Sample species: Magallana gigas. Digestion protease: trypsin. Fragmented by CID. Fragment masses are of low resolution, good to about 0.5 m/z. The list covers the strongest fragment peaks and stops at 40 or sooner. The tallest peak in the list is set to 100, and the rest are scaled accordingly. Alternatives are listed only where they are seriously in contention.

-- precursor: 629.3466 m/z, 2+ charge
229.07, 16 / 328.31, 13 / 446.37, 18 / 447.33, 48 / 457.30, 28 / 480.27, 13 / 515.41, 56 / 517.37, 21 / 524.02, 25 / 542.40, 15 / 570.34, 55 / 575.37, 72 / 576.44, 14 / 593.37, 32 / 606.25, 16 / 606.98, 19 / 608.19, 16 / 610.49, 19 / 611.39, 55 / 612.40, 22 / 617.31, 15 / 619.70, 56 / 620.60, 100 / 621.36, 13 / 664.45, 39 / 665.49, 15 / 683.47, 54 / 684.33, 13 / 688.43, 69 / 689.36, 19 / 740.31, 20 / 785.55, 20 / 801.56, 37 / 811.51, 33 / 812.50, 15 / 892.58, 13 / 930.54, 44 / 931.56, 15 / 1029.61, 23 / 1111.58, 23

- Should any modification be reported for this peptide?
  Nope.

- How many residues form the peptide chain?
  Peptide length = 10 residues.

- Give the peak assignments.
  y3 (447.33), y4 (575.37), y5 (688.43), y6 (801.56), y7 (930.54), y8 (1029.61), y8++ (515.41), b2 (229.07), b3 (328.31), b4 (457.30), b5 (570.34), b6 (683.47), b7 (811.51), b9 (1111.58), a5 (542.40), precursor-H2O++ (620.60), y4 M+1 (576.44), b6 M+1 (684.33), y5 M+1 (689.36), b7 M+1 (812.50), y7 M+1 (931.56)

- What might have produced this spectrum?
  DIVEILQNWK (prob. 99%)

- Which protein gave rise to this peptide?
  rRNA methyltransferase 1, mitochondrial (A0A8W8JM06), residues 237 to 246 (other genes whose proteins hold it: 2).

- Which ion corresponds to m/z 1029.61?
  Ion: y8. m/z: 1029.61. Corresponds to the last 8 residues (VEILQNWK), charge 1+.